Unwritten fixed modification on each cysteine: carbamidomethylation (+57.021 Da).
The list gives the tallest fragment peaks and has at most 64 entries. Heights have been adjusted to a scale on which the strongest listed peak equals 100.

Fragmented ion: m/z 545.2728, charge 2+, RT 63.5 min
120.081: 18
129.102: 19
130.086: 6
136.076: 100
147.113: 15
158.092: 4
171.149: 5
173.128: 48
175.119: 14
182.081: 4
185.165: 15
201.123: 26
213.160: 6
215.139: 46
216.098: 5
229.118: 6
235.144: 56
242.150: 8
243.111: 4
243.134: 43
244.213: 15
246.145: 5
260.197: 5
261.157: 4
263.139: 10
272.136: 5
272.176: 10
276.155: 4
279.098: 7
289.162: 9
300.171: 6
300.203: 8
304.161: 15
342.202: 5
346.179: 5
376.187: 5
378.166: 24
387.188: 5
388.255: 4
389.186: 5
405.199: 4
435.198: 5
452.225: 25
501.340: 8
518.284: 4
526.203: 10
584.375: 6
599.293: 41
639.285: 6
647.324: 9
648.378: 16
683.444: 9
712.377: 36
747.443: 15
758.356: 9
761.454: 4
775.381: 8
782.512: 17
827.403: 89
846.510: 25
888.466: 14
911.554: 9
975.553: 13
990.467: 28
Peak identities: imm F (120.081); imm Y (136.076); y1-NH3 (158.092); y1 (175.119); int(DL-CO) (201.123); int(DL) (229.118); a2 (235.144); b2 (263.139); y3-NH3 (272.136); int(YD) (279.098); y3 (289.162); int(DLF) (376.187); b3 (378.166); y7-H2O++ (405.199); y4-NH3 (435.198); y4 (452.225); y5 (599.293); y6 (712.377); y7 (827.403); y8 (990.467)
Proposed peptide: VYDLFYGGR, confident
Matched intensity: 51% | Bonds covered: 7 of 8 | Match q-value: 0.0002 | Source protein: Phospholipase B-like (EHI_097630, C4M934) | Protein positions: 230-238 | Residues the ladder does not order: none
Likely also present: IEVVM[+15.9949]LQLK (2+), giving y1 (147.113); b2 (243.134); y2 (260.197); b3 (342.202); y3 (388.255); y4 (501.340); y5 (648.378); y6 (747.443); y7 (846.510); y8 (975.553)

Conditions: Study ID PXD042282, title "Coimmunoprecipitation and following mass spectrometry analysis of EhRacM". Taxon: Entamoeba histolytica HM-1:IMSS. Sample details: strain: HM-1:IMSS; material: trophozoites; genotype: HA-EhRacM overexpression; treatment: DSP crosslinking; medium: BIS medium; extract: anti-HA co-immunoprecipitation eluate. The protease used was trypsin. These spectra were measured on Orbitrap Fusion Lumos.